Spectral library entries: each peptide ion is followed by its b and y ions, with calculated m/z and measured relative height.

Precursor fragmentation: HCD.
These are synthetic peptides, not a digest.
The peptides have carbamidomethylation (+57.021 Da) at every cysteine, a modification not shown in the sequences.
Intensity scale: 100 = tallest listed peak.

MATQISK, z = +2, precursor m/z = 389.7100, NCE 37
[147.113,48] [y1], [203.085,23] [b2], [234.145,100] [y2],
[304.133,5] [b3], [347.229,57] [y3], [475.287,9] [y4],
[576.335,24] [y5], [647.372,23] [y6]

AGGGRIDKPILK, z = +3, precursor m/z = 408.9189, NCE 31
[129.066,9] [b2], [147.113,15] [y1], [235.670,3] [y4^2+],
[260.197,15] [y2], [373.281,1] [y3], [470.334,9] [y4],
[520.335,2] [y9^2+], [548.846,29] [y10^2+], [577.356,100] [y11^2+],
[598.429,5] [y5], [755.416,3] [b8]

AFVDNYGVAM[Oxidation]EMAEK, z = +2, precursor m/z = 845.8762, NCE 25
[147.113,11] [y1], [219.113,50] [b2], [276.155,7] [y2],
[318.181,7] [b3], [347.193,11] [y3], [433.208,4] [b4],
[478.233,7] [y4], [607.276,7] [y5], [710.314,11] [b6],
[736.823,11] [y13^2+], [754.311,14] [y6], [825.348,68] [y7],
[924.417,14] [y8], [981.438,100] [y9], [1144.501,32] [y10],
[1258.544,18] [y11], [1373.571,36] [y12], [1472.640,14] [y13]

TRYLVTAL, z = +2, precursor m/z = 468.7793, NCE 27
[132.102,92] [y1], [203.139,70] [y2], [258.156,5] [b2],
[267.655,1] [b4^2+], [304.187,14] [y3], [317.190,1] [b5^2+],
[367.713,15] [b6^2+], [403.232,5] [b7^2+], [421.219,4] [b3],
[534.303,34] [b4], [633.372,81] [b5], [734.420,94] [b6],
[805.457,100] [b7]

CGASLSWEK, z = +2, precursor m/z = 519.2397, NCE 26
[147.113,22] [y1], [218.059,47] [b2], [276.155,16] [y2],
[289.096,62] [b3], [376.129,11] [b4], [410.714,2] [y7^2+],
[462.235,14] [y3], [489.213,4] [b5], [549.267,59] [y4],
[576.245,2] [b6], [662.351,36] [y5], [749.383,100] [y6],
[820.420,61] [y7], [877.441,48] [y8]

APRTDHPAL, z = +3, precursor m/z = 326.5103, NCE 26
[132.102,26] [y1], [169.097,38] [b2], [203.139,8] [y2],
[271.140,1] [b5^2+], [300.192,61] [y3], [339.670,62] [b6^2+],
[388.196,81] [b7^2+], [405.217,3] [y7^2+], [423.714,18] [b8^2+],
[437.251,1] [y4], [453.743,100] [y8^2+], [541.273,25] [b5],
[678.332,83] [b6]

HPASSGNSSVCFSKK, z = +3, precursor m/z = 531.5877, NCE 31
[147.113,16] [y1], [235.119,42] [b2], [275.208,9] [y2],
[306.156,3] [b3], [326.146,4] [b7^2+], [335.173,14] [y5^2+],
[362.240,16] [y3], [369.662,13] [b8^2+], [384.707,13] [y6^2+],
[393.188,4] [b4], [413.178,1] [b9^2+], [428.223,11] [y7^2+],
[471.739,12] [y8^2+], [480.220,13] [b5], [509.308,27] [y4],
[528.761,3] [y9^2+], [537.242,23] [b6], [557.271,2] [y10^2+],
[600.788,5] [y11^2+], [644.304,16] [y12^2+], [651.284,35] [b7],
[669.339,100] [y5], [679.822,19] [y13^2+], [723.825,3] [b14^2+],
[728.348,67] [y14^2+], [738.317,12] [b8], [768.407,47] [y6],
[825.349,15] [b9], [855.439,30] [y7], [924.417,7] [b10],
[942.471,16] [y8], [1056.514,1] [y9], [1113.536,4] [y10],
[1200.568,1] [y11], [1287.600,3] [y12], [1358.637,1] [y13]

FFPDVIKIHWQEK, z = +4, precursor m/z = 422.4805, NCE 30
[147.113,17] [y1], [276.155,7] [y2], [295.144,10] [b2],
[364.180,14] [y5^2+], [404.214,7] [y3], [420.722,6] [y6^2+],
[464.926,100] [y11^3+], [484.769,21] [y7^2+], [541.311,27] [y8^2+],
[590.293,30] [y4], [590.846,27] [y9^2+], [648.359,64] [y10^2+],
[696.885,20] [y11^2+], [727.352,31] [y5], [840.436,23] [y6],
[968.531,20] [y7], [1081.615,5] [y8]

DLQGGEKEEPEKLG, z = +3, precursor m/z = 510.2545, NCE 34
[159.113,1] [y3^2+], [189.123,48] [y2], [229.118,85] [b2],
[272.160,56] [y5^2+], [317.218,59] [y3], [357.177,17] [b3],
[414.198,4] [b4], [429.204,2] [b8^2+], [446.261,13] [y4],
[529.772,4] [y9^2+], [543.314,100] [y5], [558.283,14] [y10^2+],
[586.793,96] [y11^2+], [600.262,2] [b6], [650.823,25] [y12^2+],
[672.356,9] [y6], [728.357,2] [b7], [801.399,9] [y7],
[929.494,4] [y8], [986.443,5] [b9], [1115.558,1] [y10],
[1172.579,2] [y11]

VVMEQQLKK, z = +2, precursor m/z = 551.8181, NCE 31
[147.113,14] [y1], [199.144,31] [b2], [275.208,6] [y2],
[330.185,2] [b3], [388.292,2] [y3], [452.750,30] [y7^2+],
[502.284,24] [y8^2+], [516.350,3] [y4], [644.409,9] [y5],
[773.452,24] [y6], [904.492,100] [y7], [1003.560,12] [y8]

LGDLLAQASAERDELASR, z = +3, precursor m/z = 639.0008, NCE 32
[171.113,5] [b2], [175.119,7] [y1], [286.140,36] [b3],
[333.188,1] [y3], [399.224,10] [b4], [423.725,3] [y7^2+],
[446.272,3] [y4], [512.308,2] [b5], [523.765,2] [y9^2+],
[567.281,7] [y10^2+], [575.315,6] [y5], [602.799,14] [y11^2+],
[666.829,27] [y12^2+], [690.342,2] [y6], [702.347,100] [y13^2+],
[758.889,59] [y14^2+], [815.431,16] [y15^2+], [872.945,23] [y16^2+],
[901.456,34] [y17^2+]

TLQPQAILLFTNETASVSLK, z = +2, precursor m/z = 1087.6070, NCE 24
[147.113,2] [y1], [215.139,11] [b2], [260.197,2] [y2],
[343.198,18] [b3], [347.229,17] [y3], [446.297,3] [y4],
[533.329,9] [y5], [568.309,2] [b5], [604.366,4] [y6],
[639.346,16] [b6], [705.414,4] [y7], [752.430,22] [b7],
[834.457,5] [y8], [865.514,14] [b8], [916.512,100] [y17^2+],
[948.500,12] [y9], [978.598,13] [b9], [980.541,12] [y18^2+],
[1049.547,29] [y10], [1125.667,5] [b10], [1196.616,48] [y11],
[1226.714,2] [b11], [1309.700,36] [y12], [1422.784,47] [y13],
[1535.868,16] [y14], [1606.905,9] [y15], [1734.964,2] [y16],
[1832.016,28] [y17]

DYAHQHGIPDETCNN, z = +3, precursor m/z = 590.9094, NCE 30
[133.061,38] [y1], [247.104,16] [y2], [279.098,7] [b2],
[350.135,2] [b3], [376.659,3] [b6^2+], [405.170,27] [b7^2+],
[461.712,28] [b8^2+], [487.194,6] [b4], [510.238,3] [b9^2+],
[567.752,31] [b10^2+], [615.252,9] [b5], [632.273,46] [b11^2+],
[682.797,22] [b12^2+], [752.311,10] [b6], [762.812,4] [b13^2+],
[809.333,23] [b7], [819.834,5] [b14^2+], [849.304,3] [y7],
[922.417,100] [b8], [1134.496,3] [b10], [1263.539,3] [b11],
[1364.587,2] [b12]

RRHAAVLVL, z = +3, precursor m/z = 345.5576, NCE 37
[132.102,42] [y1], [225.638,8] [b3^2+], [231.170,2] [y2],
[261.156,27] [b4^2+], [296.675,100] [b5^2+], [313.210,6] [b2],
[346.209,54] [b6^2+], [402.751,10] [b7^2+], [450.268,1] [b3],
[521.306,5] [b4], [592.343,18] [b5], [691.411,17] [b6],
[804.495,3] [b7]